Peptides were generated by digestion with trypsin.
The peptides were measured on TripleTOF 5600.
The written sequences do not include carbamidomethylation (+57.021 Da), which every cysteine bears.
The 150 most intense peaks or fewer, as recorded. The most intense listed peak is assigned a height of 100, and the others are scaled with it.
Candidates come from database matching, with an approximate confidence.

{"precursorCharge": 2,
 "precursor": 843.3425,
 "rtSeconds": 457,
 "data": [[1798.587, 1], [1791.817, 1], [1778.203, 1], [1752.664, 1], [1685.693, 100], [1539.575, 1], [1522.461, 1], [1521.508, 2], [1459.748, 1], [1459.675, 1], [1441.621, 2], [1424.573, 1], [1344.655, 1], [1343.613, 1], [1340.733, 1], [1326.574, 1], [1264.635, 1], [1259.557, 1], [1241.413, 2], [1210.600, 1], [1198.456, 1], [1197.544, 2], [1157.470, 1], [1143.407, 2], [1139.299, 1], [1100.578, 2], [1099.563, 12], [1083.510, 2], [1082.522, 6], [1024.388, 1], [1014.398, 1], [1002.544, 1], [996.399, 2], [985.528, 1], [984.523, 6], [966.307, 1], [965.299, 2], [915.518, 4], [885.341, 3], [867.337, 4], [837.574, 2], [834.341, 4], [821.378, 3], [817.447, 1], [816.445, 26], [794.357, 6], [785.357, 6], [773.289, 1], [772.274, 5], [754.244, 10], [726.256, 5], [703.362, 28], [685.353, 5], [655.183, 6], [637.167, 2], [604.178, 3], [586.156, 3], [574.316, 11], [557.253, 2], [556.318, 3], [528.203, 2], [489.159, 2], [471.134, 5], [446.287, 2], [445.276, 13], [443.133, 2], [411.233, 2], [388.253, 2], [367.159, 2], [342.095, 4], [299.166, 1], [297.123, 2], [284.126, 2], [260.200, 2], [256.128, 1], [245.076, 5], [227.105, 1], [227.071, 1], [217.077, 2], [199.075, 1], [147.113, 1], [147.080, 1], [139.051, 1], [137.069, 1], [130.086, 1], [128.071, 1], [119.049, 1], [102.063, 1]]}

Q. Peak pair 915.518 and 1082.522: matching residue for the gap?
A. Here the gap is 167.004, a match for serine (S) with phosphorylation with its residue mass of 166.998.

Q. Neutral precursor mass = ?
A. The calculation (m/z − 1.00728) × 2 returns 1684.670 Da.

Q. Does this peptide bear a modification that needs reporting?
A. Yep: phosphorylation on S6.

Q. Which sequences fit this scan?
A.
1. EDDEDS(ph)VIEEGQIK: 99%

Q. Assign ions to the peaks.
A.
y1-NH3	130.086
y1	147.113
b2-H2O	227.071
b2	245.076
y2	260.200
b3-H2O	342.095
y3	388.253
y4	445.276
b4-H2O	471.134
y5-H2O	556.318
y5	574.316
b5-H2O	586.156
b5	604.178
y6-H2O	685.353
y6	703.362
b7-H3PO4	772.274
parent-H3PO4++	794.357
y7	816.445
y7 iso1	817.447
parent-H2O++	834.341
b8-H3PO4	885.341
y8	915.518
b8-H2O	965.299
b8-H2O iso1	966.307
y9-H3PO4	984.523
y9-H3PO4 iso1	985.528
b9-H3PO4	1014.398
y9	1082.522
y10-H3PO4	1099.563
y10	1197.544
b10	1241.413
y11	1326.574
y12-H3PO4	1343.613
y12-NH3	1424.573
y12	1441.621
b13	1539.575

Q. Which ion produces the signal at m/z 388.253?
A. Peak at m/z 388.253, assigned y3: the last 3 residues (QIK), charge 1+.

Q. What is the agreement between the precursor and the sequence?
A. Calculated m/z 843.3431 implies an error of -0.7 ppm.

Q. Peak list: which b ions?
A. b2, b5, b10 and b13.